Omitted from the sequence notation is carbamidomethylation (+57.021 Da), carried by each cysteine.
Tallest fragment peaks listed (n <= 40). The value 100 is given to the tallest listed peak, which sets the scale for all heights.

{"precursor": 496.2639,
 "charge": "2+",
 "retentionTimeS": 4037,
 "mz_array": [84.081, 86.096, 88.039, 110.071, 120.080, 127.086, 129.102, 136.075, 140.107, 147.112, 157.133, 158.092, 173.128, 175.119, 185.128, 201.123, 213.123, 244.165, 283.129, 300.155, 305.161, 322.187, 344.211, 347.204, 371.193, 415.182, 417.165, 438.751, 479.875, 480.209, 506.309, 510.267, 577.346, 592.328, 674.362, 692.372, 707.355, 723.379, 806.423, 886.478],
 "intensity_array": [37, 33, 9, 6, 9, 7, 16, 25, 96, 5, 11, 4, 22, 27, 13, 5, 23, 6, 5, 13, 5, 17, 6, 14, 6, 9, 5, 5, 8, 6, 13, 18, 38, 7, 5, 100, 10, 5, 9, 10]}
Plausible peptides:
  DK[Propionyl]DAK[Propionyl]FR | 0.90
Mods: propionylation on K2 and propionylation on K5 | Formula: C44H70N12O14 | Protein: Small ribosomal subunit protein uS15 (RPS13, P62277) | Residues: 108-114 | Neutral mass: 990.513 Da
Assigned peaks:
- y5, 692.372
- y4, 577.346
- y1, 175.119
- y2, 322.187
- b2, 300.155
- y3, 506.309
- imm F, 120.080
- b3, 415.182
- a1, 88.039
- int(K[Propionyl]DA), 371.193
- b2-NH3, 283.129
- y6++, 438.751
- y2-NH3, 305.161
- y5-H2O, 674.362
- y1-NH3, 158.092

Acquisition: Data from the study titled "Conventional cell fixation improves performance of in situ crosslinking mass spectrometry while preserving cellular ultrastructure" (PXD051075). Species listed for the study: Escherichia coli and Homo sapiens. Sample details: strain: A549; material: cells; treatment: 4% formaldehyde fixation; dose: 1 mM labeling reagent; time: 30 min labeling; medium: Ham's F-12K with 10% FBS. Proteolysis was carried out with trypsin. Mass spectrometer Orbitrap Eclipse, fragmentation HCD.